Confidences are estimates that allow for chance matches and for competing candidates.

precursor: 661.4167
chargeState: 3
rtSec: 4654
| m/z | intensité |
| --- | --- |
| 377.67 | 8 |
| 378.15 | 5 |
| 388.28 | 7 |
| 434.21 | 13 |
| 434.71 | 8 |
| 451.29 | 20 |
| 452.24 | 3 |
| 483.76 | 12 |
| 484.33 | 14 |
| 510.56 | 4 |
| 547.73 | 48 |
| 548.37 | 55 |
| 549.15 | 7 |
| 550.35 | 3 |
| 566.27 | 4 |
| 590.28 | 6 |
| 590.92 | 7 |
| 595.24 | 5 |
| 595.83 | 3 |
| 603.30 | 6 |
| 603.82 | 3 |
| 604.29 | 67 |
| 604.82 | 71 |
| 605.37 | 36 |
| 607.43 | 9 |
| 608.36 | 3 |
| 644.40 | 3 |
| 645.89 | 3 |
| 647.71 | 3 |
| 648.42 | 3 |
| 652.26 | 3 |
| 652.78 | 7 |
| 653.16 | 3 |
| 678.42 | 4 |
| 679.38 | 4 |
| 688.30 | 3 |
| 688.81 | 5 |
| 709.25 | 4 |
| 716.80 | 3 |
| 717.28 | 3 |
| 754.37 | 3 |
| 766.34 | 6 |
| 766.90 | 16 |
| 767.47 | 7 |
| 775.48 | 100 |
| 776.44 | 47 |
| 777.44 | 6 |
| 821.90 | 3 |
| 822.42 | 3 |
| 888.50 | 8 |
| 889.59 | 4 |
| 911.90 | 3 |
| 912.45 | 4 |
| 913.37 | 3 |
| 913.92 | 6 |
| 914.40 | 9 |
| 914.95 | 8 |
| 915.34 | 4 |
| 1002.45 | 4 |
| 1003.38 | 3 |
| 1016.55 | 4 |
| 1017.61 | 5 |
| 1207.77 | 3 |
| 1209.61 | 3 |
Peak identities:
- 451.29: y1
- 607.43: y3
- 678.42: y4
- 775.48: y5
- 888.50: y6
- 1016.55: y7
- 754.37: b5
- 434.71: b6²⁺
- 483.76: b7²⁺
- 547.73: b8²⁺
- 1207.77: b9
- 604.82: b9²⁺
- 766.90: b13²⁺
- 452.24: y1 iso1
- 608.36: y3 iso1
- 776.44: y5 iso1
- 889.59: y6 iso1
Shortlist: {"(tmtpro)-LAAGHLVQLPAGVK(tmtpro)": "confident"}
Mods: a TMTpro tag on the N-terminus and a TMTpro tag on K14
Molecular formula: C79[13C]14H158N20[15N]4O22
Explained intensity: 49%
Cleavages seen: 8 of 13
Protein: Lanosterol 14-alpha demethylase (CYP51A1, Q16850)
Position in protein: 52-65
Neutral mass: 1981.228 Da

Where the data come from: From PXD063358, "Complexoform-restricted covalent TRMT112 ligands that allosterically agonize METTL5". The sample comes from Homo sapiens. The sample: strain: Ramos; material: cells; extract: streptavidin enrichment of probe-labelled proteins (protein-directed ABPP); method: TMT multiplex, MS3, Orbitrap; multiplexed conditions: DMSO or competitors FWG-1A, FWG-1B, FWG-2A, FWG-2B (50 µM, 3 h) followed by alkyne probes FWG-3A, FWG-3B, FWG-4A, FWG-4B (10 µM, 1 h); fraction: 10. Digestion enzyme: trypsin. Frag. method: CID. Fragments were measured at unit resolution, so match them within 0.5 m/z.